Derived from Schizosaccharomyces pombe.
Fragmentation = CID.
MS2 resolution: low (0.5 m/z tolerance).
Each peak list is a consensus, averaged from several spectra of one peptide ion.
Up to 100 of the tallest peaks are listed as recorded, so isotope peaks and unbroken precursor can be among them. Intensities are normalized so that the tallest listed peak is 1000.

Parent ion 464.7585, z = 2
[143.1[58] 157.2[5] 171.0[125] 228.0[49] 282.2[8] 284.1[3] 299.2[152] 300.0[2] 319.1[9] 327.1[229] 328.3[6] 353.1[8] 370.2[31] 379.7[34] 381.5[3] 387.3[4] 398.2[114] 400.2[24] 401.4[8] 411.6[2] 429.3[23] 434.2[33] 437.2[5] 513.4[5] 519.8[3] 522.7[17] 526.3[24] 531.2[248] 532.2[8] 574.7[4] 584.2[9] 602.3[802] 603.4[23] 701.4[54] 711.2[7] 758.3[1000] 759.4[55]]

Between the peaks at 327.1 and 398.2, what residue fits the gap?
Spacing 71.1 -> alanine (A), residue mass 71.0.

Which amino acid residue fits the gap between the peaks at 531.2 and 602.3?
The two peaks differ by 71.1; this matches alanine (A), residue mass 71.0.

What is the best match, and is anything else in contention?
AVGVAPDTAK
Chance of being right: 99%
Other possibilities: -

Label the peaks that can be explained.
ion	m/z
a2	143.1
b2	171.0
b3	228.0
a4	299.2
b4	327.1
a5	370.2
y8 2+	379.7
b5	398.2
y9 2+	429.3
y4	434.2
y5	531.2
y5 13C	532.2
y6	602.3
y6 13C	603.4
y7	701.4
y8	758.3
y8 13C	759.4

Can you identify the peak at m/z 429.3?
m/z: 429.3 | Ion: y9 2+ | Description: the last 9 residues (VGVAPDTAK), charge 2+

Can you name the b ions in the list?
b2, b3, b4 and b5.

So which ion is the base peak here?
For m/z 758.3, the assignment is y8: the last 8 residues (GVAPDTAK), charge 1+.

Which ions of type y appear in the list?
y4, y5, y6, y7, y8 and y9.